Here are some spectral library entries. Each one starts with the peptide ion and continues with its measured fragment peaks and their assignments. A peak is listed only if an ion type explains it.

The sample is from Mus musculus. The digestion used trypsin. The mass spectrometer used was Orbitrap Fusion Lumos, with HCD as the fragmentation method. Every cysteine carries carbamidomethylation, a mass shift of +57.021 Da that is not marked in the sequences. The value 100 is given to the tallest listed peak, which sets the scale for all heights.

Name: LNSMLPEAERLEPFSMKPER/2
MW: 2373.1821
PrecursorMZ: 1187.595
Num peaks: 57
112.087 3 imm R-17
157.108 4 y1-18
158.093 2 y1-17
175.119 37 y1
199.107 2 internal PE-28
219.080 3 internal SM
227.103 3 internal PE
228.134 7 b2
298.140 4 b3-17
315.167 15 b3
332.163 2 internal SML
333.123 4 internal NSM
384.188 13 y3-17
401.214 15 y3
418.210 3 a4
428.196 6 b4-18
429.181 2 b4-17
446.206 12 b4
512.282 2 y4-17
529.309 7 y4
531.295 5 a5
559.292 4 b5
591.295 2 internal PFSMK
660.351 4 y5
695.369 18 y11^2
747.383 4 y6
786.903 3 y13-17^2
795.408 29 y13^2
899.944 7 y15-17^2
900.446 9 y15-17^2 M+1
908.455 12 y15^2
956.491 3 y16-17^2
956.987 6 y16-17^2 M+1
964.988 4 y16^2
974.486 5 y8-17
991.502 48 y8
1030.512 3 y17^2
1031.020 4 y17^2 M+1
1074.031 6 y18^2
1113.570 3 a10
1120.543 7 y9
1122.542 6 y19-17^2
1131.057 2 y19^2
1141.571 5 b10
1178.594 26 precursor-18^2
1179.088 100 precursor-17^2
1233.633 8 y10
1254.647 4 b11
1355.693 6 a12
1383.689 33 b12
1501.743 3 y12-17
1572.782 3 y13-17
1798.881 23 y15-17
1815.898 2 y15
1816.915 3 y15 M+1
1845.878 3 b16
1973.974 11 b17
Reliability: 0.99